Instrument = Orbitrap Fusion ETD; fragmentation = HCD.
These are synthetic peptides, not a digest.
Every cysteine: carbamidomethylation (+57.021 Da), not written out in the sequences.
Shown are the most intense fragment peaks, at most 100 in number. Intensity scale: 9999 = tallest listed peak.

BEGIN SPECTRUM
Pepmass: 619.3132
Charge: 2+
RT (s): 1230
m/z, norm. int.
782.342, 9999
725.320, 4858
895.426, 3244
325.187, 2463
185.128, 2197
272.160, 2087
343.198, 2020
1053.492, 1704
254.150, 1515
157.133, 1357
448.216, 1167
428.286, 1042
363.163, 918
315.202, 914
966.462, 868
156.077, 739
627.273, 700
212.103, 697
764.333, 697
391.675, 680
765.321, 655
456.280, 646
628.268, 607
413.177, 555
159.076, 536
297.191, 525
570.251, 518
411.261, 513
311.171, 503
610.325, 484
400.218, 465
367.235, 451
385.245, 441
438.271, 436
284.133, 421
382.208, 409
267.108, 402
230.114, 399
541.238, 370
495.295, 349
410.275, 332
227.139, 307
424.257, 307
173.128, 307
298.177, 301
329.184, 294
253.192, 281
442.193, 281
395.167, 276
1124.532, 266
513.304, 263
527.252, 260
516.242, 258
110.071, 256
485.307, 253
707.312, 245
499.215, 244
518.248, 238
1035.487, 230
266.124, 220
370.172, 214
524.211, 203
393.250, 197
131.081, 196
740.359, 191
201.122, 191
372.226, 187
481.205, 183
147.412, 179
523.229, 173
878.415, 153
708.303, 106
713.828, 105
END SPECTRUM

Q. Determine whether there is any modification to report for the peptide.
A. No, there is none to report.

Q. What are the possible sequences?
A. LASALGPSQEQH (0.99)

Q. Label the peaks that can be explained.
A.
y7+: 782.342
y6+: 725.320
y8+: 895.426
b4-H2O+: 325.187
b2+: 185.128
b3+: 272.160
b4+: 343.198
y10+: 1053.492
b3-H2O+: 254.150
a2+: 157.133
y8++: 448.216
a5+: 428.286
y6++: 363.163
a4+: 315.202
y9+: 966.462
y1+: 156.077
internal ASA-H2O: 212.103
y7-H2O+: 764.333
y7++: 391.675
y7-NH3+: 765.321
b5+: 456.280
y5+: 628.268
y3+: 413.177
internal AS: 159.076
internal PSQEQ: 570.251
b5-H2O+: 438.271
y2+: 284.133
y2-NH3+: 267.108
internal ASA: 230.114
y4+: 541.238
b6-H2O+: 495.295
internal SALG: 329.184
internal PSQE: 442.193
y3-H2O+: 395.167
y11+: 1124.532
b6+: 513.304
y10++: 527.252
imm(H): 110.071
a6+: 485.307
y6-H2O+: 707.312
y10-H2O++: 518.248
y10-H2O+: 1035.487
y2-H2O+: 266.124
internal GPSQ: 370.172
y4-NH3+: 524.211
internal AS-CO: 131.081
y4-H2O+: 523.229
y6-H2O+ 13C: 708.303

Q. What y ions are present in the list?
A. y1, y2, y3, y4, y5, y6, y7, y8, y9, y10 and y11.